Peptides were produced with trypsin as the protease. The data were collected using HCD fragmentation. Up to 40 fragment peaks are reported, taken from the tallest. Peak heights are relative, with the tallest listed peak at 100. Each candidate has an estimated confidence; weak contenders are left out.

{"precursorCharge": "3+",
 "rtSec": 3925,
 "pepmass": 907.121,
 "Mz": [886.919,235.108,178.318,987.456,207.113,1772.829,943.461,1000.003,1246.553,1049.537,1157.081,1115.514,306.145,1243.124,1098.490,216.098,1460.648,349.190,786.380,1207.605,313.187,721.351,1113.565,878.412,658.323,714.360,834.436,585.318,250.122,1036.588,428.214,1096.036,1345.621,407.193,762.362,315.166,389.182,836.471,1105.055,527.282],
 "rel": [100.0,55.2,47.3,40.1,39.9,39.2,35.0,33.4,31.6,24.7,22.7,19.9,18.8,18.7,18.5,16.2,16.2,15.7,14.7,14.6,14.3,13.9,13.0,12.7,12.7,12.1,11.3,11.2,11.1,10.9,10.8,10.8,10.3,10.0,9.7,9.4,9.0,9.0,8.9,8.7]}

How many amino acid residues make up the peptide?
Residues: 25.

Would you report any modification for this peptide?
No modifications to list.

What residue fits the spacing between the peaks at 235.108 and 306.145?
The peaks are 71.037 apart, matching alanine (A) with residue mass 71.037.

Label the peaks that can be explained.
207.113 a2, 216.098 int SQ, 235.108 b2, 250.122 y2, 306.145 b3, 313.187 int PSK, 315.166 int SQV, 349.190 y3, 389.182 b4-H2O, 407.193 b4, 428.214 int PSKD, 527.282 int PSKDV, 585.318 y5, 658.323 int PSKDVM, 714.360 y6, 721.351 b7, 834.436 b8, 878.412 y16-NH3++, 886.919 y16++, 943.461 y17++, 987.456 y9, 1000.003 y18++, 1049.537 y19++, 1098.490 y10-NH3, 1105.055 y20-NH3++, 1113.565 y20++, 1115.514 y10, 1157.081 y21++, 1207.605 y22++, 1243.124 y23++, 1246.553 y11, 1345.621 y12, 1460.648 y13, 1772.829 y16

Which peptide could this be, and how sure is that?
1. YAATSQVLLPSKDVMQGTDEHVVCK - 0.99

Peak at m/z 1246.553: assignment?
m/z 1246.553 is y11: the last 11 residues (MQGTDEHVVCK), charge 1+.